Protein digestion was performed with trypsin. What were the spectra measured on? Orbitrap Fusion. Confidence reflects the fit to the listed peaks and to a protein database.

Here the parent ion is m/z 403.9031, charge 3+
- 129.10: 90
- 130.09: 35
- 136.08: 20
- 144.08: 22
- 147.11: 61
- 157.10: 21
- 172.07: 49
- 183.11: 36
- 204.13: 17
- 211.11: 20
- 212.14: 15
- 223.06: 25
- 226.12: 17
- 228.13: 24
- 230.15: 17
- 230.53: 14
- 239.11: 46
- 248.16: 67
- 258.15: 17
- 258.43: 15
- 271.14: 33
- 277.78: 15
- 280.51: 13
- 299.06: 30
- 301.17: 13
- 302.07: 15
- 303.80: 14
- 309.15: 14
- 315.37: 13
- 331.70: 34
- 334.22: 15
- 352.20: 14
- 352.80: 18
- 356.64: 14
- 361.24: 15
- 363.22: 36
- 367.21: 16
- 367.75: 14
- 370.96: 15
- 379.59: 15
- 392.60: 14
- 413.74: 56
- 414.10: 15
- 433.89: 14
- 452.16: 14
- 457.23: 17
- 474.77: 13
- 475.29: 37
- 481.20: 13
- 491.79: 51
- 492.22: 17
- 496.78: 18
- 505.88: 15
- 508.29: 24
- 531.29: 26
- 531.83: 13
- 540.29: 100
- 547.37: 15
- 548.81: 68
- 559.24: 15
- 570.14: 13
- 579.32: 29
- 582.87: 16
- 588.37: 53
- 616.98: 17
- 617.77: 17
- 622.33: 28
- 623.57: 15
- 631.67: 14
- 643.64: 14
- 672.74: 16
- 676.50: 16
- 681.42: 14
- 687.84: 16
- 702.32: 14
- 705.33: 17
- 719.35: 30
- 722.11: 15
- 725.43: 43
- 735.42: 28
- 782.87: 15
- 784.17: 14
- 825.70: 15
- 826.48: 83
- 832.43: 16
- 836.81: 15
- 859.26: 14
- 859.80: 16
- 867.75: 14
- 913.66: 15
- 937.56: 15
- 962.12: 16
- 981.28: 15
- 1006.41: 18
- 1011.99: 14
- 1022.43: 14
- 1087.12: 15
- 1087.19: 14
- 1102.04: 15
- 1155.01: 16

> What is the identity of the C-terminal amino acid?
Lysine [K].

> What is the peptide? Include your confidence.
1. INGVTHINLTK	99%

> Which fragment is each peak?
| m/z | ion |
|---|---|
| 147.11 | y1 |
| 248.16 | y2 |
| 361.24 | y3 |
| 475.29 | y4 |
| 588.37 | y5 |
| 725.43 | y6 |
| 363.22 | y6 2+ |
| 826.48 | y7 |
| 413.74 | y7 2+ |
| 491.79 | y9 2+ |
| 548.81 | y10 2+ |
| 228.13 | b2 |
| 622.33 | b6 |
| 735.42 | b7 |
| 129.10 | y1-H2O |
| 130.09 | y1-NH3 |
| 230.15 | y2-H2O |
| 540.29 | y10-NH3 2+ |
| 211.11 | b2-NH3 |
| 832.43 | b8-NH3 |
| 258.15 | internal GVT |
| 271.14 | internal NGV |
| 352.20 | internal THI |

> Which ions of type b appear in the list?
b2, b6 and b7.

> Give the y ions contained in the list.
y1, y2, y3, y4, y5, y6, y7, y9 and y10.

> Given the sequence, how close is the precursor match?
Using the theoretical m/z of 403.9032, one obtains an error of -0.2 ppm.